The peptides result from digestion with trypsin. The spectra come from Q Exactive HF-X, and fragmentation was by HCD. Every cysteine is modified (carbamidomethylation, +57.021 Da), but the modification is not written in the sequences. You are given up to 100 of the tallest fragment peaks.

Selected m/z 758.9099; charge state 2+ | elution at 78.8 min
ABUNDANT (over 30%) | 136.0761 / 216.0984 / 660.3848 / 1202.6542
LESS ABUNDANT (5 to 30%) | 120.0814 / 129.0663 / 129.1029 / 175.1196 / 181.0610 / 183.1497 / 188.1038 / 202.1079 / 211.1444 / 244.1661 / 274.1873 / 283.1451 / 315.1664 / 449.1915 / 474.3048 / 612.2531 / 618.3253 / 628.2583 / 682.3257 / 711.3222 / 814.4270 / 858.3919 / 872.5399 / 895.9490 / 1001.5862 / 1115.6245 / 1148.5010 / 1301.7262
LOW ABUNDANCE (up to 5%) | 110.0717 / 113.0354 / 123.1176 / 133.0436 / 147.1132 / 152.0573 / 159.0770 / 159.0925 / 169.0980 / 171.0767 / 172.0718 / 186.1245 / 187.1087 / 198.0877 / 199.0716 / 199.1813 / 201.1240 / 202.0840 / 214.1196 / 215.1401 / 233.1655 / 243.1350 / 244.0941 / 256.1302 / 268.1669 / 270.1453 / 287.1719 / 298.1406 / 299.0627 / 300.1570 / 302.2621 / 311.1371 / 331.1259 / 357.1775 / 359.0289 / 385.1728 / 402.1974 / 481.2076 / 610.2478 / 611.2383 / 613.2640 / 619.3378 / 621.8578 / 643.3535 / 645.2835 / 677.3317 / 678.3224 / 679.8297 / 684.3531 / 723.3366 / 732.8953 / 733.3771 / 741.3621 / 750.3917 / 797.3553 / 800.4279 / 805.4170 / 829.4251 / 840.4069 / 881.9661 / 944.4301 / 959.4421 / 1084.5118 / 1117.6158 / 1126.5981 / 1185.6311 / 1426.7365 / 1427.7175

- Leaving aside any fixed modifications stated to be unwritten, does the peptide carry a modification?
  None.

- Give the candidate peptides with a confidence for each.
  * TNVSNELVWSLVR, confident

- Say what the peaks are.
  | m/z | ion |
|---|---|
| 175.1196 | y1 |
| 274.1873 | y2 |
| 474.3048 | y4 |
| 660.3848 | y5 |
| 872.5399 | y7 |
| 1001.5862 | y8 |
| 1115.6245 | y9 |
| 1202.6542 | y10 |
| 1301.7262 | y11 |
| 216.0984 | b2 |
| 315.1664 | b3 |
| 402.1974 | b4 |
| 645.2835 | b6 |
| 643.3535 | y5-NH3 |
| 1185.6311 | y10-NH3 |
| 198.0877 | b2-H2O |
| 199.0716 | b2-NH3 |
| 298.1406 | b3-NH3 |
| 385.1728 | b4-NH3 |
| 628.2583 | b6-NH3 |
| 840.4069 | b8-NH3 |
| 188.1038 | a2 |
| 287.1719 | a3 |
| 750.3917 | prec-NH3^2 |
| 169.0980 | int. VS-H2O |
| 186.1245 | int. NV-CO |
| 187.1087 | int. VS |
| 201.1240 | int. SL |
| 202.0840 | int. SN |
| 214.1196 | int. NV |
| 215.1401 | int. EL-CO |
| 243.1350 | int. EL |
| 244.0941 | int. NE |
| 331.1259 | int. SNE |
| 357.1775 | int. NEL |
| 159.0925 | imm W |